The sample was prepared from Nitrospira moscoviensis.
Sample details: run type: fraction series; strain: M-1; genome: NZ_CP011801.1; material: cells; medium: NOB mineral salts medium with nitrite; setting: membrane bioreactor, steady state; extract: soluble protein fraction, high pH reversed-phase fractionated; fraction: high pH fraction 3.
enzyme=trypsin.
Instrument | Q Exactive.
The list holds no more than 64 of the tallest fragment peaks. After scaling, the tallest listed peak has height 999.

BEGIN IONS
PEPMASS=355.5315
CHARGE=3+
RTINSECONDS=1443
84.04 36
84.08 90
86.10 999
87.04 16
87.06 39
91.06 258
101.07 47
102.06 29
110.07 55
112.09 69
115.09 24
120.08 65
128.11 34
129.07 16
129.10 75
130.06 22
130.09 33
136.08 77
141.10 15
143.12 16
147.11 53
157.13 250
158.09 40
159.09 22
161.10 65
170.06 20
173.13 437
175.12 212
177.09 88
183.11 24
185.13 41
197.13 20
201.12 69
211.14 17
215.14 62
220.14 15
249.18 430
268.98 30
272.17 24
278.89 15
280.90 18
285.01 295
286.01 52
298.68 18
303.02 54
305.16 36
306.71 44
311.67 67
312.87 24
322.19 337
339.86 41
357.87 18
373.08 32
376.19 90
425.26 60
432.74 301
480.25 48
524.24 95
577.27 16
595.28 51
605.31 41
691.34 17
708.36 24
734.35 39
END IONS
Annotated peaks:
y1 +R 175.12
y4^2 +QYR 311.67
y5^2 +E 376.19
y6^2 +I 432.74
b2 +SI 201.12
y1-NH3 158.09
y4-NH3 605.31
y5-NH3 734.35
b2-H2O 183.11
a2 173.13
EQYR internal 577.27
E-H2O immonium 84.04
L/I immonium 86.10
Q immonium 101.07
E immonium 102.06
R-NH3 immonium 112.09
Y immonium 136.08
Call: SIIEQYRR
Estimated confidence: high
Calculated mass: 1063.5774 Da; Precursor error: -4.5 ppm; Bond coverage: 4 of 7; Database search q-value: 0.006; Precursor neutral mass: 1063.573 Da; Stretches of unproven order: S1-I2, Q5-R7